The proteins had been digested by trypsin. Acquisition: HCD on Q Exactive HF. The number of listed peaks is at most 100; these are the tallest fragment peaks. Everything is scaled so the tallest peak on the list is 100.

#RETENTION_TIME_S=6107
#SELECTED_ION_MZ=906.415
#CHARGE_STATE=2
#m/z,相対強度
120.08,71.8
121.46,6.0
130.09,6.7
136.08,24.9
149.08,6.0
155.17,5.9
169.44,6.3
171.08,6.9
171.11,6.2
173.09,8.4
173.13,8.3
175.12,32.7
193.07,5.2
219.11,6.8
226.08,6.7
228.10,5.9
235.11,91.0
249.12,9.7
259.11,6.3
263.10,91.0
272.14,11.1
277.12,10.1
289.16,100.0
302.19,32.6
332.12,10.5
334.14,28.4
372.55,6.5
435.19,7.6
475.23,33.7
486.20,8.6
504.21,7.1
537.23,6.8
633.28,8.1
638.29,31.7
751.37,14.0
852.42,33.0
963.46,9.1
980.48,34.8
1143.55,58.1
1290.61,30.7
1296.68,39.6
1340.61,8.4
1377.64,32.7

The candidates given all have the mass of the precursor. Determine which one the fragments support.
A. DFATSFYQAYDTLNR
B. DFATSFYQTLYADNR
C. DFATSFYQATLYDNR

Candidate B: DFATSFYQTLYADNR.

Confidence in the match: 0.99
Fragment ions: 120.08: immonium F, 136.08: immonium Y, 173.09: internal-AT, 175.12: y(1), 219.11: internal-FA, 235.11: a(2), 263.10: b(2), 272.14: y(2)-NH3, 289.16: y(2), 334.14: b(3), 475.23: y(4), 504.21: b(5)-H2O, 638.29: y(5), 751.37: y(6), 852.42: y(7), 963.46: y(8)-NH3, 980.48: y(8), 1143.55: y(9), 1290.61: y(10), 1377.64: y(11)